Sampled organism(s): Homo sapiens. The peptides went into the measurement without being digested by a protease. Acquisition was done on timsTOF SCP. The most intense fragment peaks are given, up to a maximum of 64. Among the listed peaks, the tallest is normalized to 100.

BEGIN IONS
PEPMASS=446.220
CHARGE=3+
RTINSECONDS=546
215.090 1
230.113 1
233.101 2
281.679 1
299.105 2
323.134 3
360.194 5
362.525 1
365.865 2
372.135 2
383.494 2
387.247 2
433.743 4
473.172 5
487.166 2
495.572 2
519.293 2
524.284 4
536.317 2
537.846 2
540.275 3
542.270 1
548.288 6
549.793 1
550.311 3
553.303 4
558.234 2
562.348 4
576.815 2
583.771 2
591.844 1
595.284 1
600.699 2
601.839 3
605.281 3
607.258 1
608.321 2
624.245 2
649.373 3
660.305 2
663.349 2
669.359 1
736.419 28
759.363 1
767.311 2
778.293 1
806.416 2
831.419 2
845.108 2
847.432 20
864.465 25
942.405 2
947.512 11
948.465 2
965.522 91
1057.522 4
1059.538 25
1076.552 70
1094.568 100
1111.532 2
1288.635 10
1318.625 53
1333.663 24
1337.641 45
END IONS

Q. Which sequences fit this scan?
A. (-17.03)-QMETQSSMRKK [confident]

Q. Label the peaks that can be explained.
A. 1094.57 = y9+, 965.52 = y8+, 1076.55 = y9-H2O+, 736.42 = y6+, 864.47 = y7+, 847.43 = y7-NH3+, 947.51 = y8-H2O+, 360.19 = y6-NH3++, 473.17 = b4+, 562.35 = y4+, 649.37 = y5+, 372.14 = b3+, 281.68 = y4++, 215.09 = a2+, 230.11 = internal-TQ

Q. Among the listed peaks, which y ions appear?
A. y4, y5, y6, y7, y8 and y9.

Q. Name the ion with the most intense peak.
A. The peak at m/z 1094.568 is y9+: the last 9 residues (ETQSSMRKK), charge 1+.

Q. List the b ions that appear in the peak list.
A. b3 and b4.